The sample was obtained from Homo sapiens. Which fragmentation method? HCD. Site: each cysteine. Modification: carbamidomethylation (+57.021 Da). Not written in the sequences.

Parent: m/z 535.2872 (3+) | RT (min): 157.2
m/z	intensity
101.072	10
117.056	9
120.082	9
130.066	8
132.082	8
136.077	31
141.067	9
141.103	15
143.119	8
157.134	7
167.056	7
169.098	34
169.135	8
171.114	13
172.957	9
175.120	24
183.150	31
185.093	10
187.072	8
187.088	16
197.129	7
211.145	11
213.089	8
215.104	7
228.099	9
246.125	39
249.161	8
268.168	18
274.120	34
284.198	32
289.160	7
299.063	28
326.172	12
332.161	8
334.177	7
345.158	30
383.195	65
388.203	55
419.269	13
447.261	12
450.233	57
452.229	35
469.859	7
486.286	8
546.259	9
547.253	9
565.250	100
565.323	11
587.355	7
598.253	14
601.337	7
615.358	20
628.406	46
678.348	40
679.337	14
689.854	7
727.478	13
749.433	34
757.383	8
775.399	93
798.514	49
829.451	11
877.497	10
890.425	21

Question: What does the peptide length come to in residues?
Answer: A total of 15 residues.

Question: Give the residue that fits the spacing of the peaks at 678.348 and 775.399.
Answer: The distance between the peaks is 97.051, which fits the residue mass of proline (P), 97.053.

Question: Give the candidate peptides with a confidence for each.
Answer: LGIYPAVDPLDSTSR
Certainty: 99%

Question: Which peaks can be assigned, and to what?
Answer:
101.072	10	?
117.056	9	?
120.082	9	?
130.066	8	?
132.082	8	?
136.077	31	imm Y
141.067	9	?
141.103	15	int(PA-CO)
143.119	8	a2+
157.134	7	?
167.056	7	?
169.098	34	int(PA)
169.135	8	?
171.114	13	b2+
172.957	9	?
175.120	24	y1+
183.150	31	int(PL-CO)
185.093	10	int(DP-CO)
187.072	8	?
187.088	16	?
197.129	7	?
211.145	11	int(PL)
213.089	8	int(DP)
215.104	7	int(VD)
228.099	9	?
246.125	39	?
249.161	8	?
268.168	18	int(PAV)
274.120	34	?
284.198	32	b3+
289.160	7	?
299.063	28	?
326.172	12	int(DPL)
332.161	8	int(YPA)
334.177	7	int(GIY)
345.158	30	?
383.195	65	int(PAVD)
388.203	55	y7++
419.269	13	a4+
447.261	12	b4+
450.233	57	y4+
452.229	35	?
469.859	7	?
486.286	8	?
546.259	9	?
547.253	9	y5-H2O+
565.250	100	?
565.323	11	?
587.355	7	a6+
598.253	14	?
601.337	7	?
615.358	20	b6+
628.406	46	?
678.348	40	y6+
679.337	14	?
689.854	7	?
727.478	13	?
749.433	34	?
757.383	8	y7-H2O+
775.399	93	y7+
798.514	49	?
829.451	11	b8+
877.497	10	?
890.425	21	y8+

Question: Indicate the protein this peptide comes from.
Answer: ATP synthase F(1) complex subunit beta, mitochondrial (ATP5F1B, P06576), residues 392 to 406.